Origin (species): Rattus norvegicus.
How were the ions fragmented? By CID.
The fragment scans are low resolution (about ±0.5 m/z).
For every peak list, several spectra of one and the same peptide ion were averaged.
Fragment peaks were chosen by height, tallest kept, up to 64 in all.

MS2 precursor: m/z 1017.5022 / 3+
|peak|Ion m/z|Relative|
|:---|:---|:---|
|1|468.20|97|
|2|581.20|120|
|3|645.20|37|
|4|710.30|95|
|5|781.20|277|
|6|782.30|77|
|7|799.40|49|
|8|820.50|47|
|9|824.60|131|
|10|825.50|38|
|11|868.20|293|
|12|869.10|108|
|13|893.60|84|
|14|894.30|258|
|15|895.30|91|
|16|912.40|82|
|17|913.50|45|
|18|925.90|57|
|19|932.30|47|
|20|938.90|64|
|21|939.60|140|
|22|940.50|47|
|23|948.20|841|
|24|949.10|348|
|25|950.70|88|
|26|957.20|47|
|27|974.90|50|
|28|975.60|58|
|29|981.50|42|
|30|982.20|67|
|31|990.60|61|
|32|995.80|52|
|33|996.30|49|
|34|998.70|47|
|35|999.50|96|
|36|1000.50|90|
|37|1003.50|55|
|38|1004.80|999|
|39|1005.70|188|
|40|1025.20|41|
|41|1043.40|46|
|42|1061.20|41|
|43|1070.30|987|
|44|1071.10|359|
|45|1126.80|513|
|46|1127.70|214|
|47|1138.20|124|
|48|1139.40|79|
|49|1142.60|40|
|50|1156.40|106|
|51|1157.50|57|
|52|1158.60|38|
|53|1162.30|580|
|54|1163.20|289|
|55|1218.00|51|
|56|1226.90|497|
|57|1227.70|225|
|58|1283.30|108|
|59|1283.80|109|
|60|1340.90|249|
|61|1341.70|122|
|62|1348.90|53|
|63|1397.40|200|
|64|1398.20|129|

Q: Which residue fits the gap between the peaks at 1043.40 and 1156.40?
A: That is a gap of 113.00, so it matches leucine or isoleucine (L/I) (residue mass 113.08).

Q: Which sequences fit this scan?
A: EQIDLEALMLC(+57.02)SDEDLQNIHLQLGPR (very high, 99%)

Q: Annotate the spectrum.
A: y7 (820.50), y15++ (868.20), y16++ (948.20), y17++ (1004.80), y18++ (1070.30), y19++ (1126.80), y20++ (1162.30), y21++ (1226.90), y22++ (1283.30), y23++ (1340.90), y24++ (1397.40), b7 (799.40), b8 (912.40), b9 (1043.40), b10 (1156.40), b4-H2O (468.20), b5-H2O (581.20), b6-H2O (710.30), y14++ or b14++ (824.60), y23+++ or b8-H2O (894.30), b8 13C (913.50), b10 13C (1157.50)

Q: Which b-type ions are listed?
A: b7, b8, b9 and b10.

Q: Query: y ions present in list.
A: y7, y15, y16, y17, y18, y19, y20, y21, y22, y23 and y24.